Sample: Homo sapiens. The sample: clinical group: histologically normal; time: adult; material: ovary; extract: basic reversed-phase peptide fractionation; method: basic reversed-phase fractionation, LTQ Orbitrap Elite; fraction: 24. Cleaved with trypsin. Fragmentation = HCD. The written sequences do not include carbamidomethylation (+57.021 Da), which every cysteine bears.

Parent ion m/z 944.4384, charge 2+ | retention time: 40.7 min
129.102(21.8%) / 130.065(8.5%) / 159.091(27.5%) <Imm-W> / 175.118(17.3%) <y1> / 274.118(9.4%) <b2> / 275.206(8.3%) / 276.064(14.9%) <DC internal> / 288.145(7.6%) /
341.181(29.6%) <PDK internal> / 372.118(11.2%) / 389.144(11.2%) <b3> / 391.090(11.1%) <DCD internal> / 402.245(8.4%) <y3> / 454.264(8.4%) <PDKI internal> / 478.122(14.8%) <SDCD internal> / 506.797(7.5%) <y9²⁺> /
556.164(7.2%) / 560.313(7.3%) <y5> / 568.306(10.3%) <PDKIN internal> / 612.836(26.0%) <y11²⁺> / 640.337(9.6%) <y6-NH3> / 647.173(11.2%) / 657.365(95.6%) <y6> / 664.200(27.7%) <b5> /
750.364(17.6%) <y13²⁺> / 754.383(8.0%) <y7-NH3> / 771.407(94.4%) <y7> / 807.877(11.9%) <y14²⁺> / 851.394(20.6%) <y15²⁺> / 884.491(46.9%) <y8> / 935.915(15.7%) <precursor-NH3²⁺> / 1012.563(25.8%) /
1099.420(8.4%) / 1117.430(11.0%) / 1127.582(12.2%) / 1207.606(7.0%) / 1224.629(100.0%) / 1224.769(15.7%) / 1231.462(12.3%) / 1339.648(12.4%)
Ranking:
1. WSDCDPDKINPGTQVR	99%
Formula: C79H122N24O28S | Monoisotopic mass: 1886.8581 Da | Precursor error: +2.2 ppm | Share of listed intensity explained: 66% | Bonds covered: 11 of 15 | From protein: Sodium channel protein type 7 subunit alpha (SCN7A, Q01118) | Location: 1448-1463 | Species: Homo sapiens | Observed mass: 1886.862 Da | Order not fixed by the main ion series: C4-D5, P6-D7, G12-T13, Q14-V15